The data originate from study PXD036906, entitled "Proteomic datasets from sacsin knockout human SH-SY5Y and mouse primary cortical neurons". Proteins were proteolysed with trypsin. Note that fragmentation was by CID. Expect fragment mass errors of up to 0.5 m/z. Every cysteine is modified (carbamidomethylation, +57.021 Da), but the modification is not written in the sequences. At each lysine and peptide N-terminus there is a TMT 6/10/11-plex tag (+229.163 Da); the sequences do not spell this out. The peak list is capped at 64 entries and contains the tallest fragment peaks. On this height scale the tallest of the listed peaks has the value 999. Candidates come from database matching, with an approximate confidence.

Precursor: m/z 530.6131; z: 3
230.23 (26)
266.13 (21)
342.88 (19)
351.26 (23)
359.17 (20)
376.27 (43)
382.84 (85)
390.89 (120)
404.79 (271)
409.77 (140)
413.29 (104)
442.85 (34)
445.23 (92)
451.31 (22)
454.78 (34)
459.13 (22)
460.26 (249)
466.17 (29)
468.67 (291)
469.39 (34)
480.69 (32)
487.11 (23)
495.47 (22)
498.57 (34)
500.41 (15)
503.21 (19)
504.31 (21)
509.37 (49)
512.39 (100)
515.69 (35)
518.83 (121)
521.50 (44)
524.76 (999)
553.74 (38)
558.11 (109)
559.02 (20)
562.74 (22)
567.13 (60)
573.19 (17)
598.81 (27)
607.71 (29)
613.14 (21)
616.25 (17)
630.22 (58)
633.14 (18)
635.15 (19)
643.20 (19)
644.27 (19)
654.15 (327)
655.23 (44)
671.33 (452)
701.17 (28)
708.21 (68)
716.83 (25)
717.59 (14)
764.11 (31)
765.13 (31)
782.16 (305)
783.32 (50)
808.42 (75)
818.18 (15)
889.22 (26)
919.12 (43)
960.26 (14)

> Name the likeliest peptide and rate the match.
EQALHQSTYQR, 0.99

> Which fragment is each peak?
359.17 b1
382.84 y6-H2O 2+ or y6-NH3 2+
404.79 b5 2+
459.13 a2
460.26 y7 2+
466.17 y3
468.67 b6 2+
487.11 b2
512.39 b7 2+
524.76 prec-H2O 3+
558.11 b3
559.02 b3 13C
562.74 b8 2+
567.13 y4
654.15 y5
655.23 y5 13C
671.33 b4
708.21 b10 2+
782.16 y6
783.32 y6 13C
808.42 b5